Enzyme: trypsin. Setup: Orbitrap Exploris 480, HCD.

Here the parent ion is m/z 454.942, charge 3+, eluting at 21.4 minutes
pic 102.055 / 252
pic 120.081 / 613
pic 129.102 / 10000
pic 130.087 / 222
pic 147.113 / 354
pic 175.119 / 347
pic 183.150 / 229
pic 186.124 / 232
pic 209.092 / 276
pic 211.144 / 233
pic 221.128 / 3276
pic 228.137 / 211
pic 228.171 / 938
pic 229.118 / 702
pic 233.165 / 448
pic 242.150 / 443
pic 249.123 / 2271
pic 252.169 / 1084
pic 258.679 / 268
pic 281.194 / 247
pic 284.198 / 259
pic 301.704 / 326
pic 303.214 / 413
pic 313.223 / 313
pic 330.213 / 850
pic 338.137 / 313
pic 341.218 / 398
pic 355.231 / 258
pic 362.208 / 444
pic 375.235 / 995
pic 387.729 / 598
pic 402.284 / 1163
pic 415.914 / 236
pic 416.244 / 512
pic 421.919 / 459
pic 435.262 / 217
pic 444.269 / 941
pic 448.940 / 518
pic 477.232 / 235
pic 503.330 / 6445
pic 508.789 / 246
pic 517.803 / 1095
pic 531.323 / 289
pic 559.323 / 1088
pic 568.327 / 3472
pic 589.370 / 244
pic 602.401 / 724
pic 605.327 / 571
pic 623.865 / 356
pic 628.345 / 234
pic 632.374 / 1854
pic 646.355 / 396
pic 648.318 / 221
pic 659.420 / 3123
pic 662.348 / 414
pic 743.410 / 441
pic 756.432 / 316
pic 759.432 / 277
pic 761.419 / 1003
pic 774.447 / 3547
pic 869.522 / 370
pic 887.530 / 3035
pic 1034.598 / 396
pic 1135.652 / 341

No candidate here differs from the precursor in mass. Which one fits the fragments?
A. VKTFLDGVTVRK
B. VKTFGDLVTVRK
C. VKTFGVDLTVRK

Answer: A

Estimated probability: 99%
Peak assignments: F immonium (120.081), y1-H2O (129.102), y1-NH3 (130.087), y1 (147.113), b2-NH3 (211.144), TF-CO internal (221.128), b2 (228.171), LD internal (229.118), TF internal (249.123), y4(2+) (252.169), y5(2+) (301.704), y2 (303.214), y6(2+) (330.213), TFL internal (362.208), y7(2+) (387.729), y3 (402.284), y11(3+) (421.919), y8-H2O(2+) (435.262), y8(2+) (444.269), precursor-H2O(3+) (448.940), TFLD internal (477.232), y4 (503.330), y9(2+) (517.803), y10-H2O(2+) (559.323), y10(2+) (568.327), b5 (589.370), y5 (602.401), y11-NH3(2+) (623.865), y11(2+) (632.374), y6 (659.420), b7-H2O (743.410), y7-H2O (756.432), b7 (761.419), y7 (774.447), y8-H2O (869.522), y8 (887.530), y9 (1034.598), y10 (1135.652)